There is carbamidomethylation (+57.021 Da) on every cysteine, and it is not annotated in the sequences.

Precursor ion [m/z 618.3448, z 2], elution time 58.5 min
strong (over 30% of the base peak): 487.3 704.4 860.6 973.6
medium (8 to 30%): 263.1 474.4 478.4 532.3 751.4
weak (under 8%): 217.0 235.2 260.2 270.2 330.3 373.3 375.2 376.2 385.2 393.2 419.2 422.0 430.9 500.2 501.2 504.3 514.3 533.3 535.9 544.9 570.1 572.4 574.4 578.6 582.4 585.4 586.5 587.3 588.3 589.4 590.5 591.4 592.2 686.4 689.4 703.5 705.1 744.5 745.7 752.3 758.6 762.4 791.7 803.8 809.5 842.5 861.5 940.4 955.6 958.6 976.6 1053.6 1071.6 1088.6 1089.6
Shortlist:
* FDLK(+27.99)TETILK [high]
Modified residues: formylation on K4 | Elemental formula: C57H94N12O18 | Theoretical neutral mass: 1234.6809 Da | Cleavages seen: 8 of 9 | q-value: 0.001
Matched peaks: 260.2 (y2), 373.3 (y3), 474.4 (y4), 704.4 (y6), 860.6 (y7), 973.6 (y8), 487.3 (y8^2), 1088.6 (y9), 263.1 (b2), 376.2 (b3), 532.3 (b4), 762.4 (b6), 976.6 (b8), 1089.6 (b9), 585.4 (y5-18), 686.4 (y6-18), 842.5 (y7-18), 955.6 (y8-18), 478.4 (y8-18^2), 514.3 (b4-18), 744.5 (b6-18), 235.2 (a2), 504.3 (a4), 533.3 (b4+i), 586.5 (y5-18+i), 861.5 (y7+i)

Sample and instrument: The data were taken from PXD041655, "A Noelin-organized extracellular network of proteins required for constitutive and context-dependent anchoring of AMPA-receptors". Species listed for the study: Mus musculus and Rattus norvegicus. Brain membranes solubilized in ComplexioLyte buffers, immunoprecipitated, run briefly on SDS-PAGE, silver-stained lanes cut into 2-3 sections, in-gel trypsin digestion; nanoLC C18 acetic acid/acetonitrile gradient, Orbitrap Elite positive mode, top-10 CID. Recorded for this sample: method: Orbitrap Elite, nanoLC-MS/MS, CID top-10, positive; genotype: wild type; treatment: affinity purification with anti-His-tag antibody. The protein sample was treated with trypsin for digestion. The fragments were produced by CID. The fragment scans are low resolution (about ±0.5 m/z).